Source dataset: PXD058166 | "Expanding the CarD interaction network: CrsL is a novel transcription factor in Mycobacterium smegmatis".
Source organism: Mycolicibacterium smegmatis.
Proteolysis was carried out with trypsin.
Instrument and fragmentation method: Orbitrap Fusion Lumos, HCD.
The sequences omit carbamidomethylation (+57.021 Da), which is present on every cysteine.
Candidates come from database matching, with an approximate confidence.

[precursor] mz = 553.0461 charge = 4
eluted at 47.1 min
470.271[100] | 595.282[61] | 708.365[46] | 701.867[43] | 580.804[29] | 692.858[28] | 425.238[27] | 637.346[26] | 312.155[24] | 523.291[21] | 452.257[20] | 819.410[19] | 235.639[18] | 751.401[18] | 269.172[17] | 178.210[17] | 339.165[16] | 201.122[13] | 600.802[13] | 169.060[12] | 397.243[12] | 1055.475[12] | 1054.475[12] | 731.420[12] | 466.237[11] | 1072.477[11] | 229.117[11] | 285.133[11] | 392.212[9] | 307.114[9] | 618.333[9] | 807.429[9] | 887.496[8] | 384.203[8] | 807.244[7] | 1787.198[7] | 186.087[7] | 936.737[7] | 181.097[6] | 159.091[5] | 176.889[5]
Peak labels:
- y4, 618.33
- y5, 731.42
- y9²⁺, 523.29
- y10²⁺, 580.80
- y11²⁺, 637.35
- y11³⁺, 425.24
- y12²⁺, 701.87
- y13²⁺, 751.40
- b5, 466.24
- b6, 595.28
- b7, 708.37
- b8, 807.43
- y12-H2O²⁺, 692.86
- internal IS, 201.12
- internal VE, 229.12
- Imm-W, 159.09
Match: HGISAEIVEIDGTGVLWRKE
Probability correct: 0.99
Next best: none
PTMs: none
Mass error: +0.6 ppm
Backbone bonds with an ion: 9 of 19
Order not fixed by the main ion series: H1-A5, G12-V15, W17-E20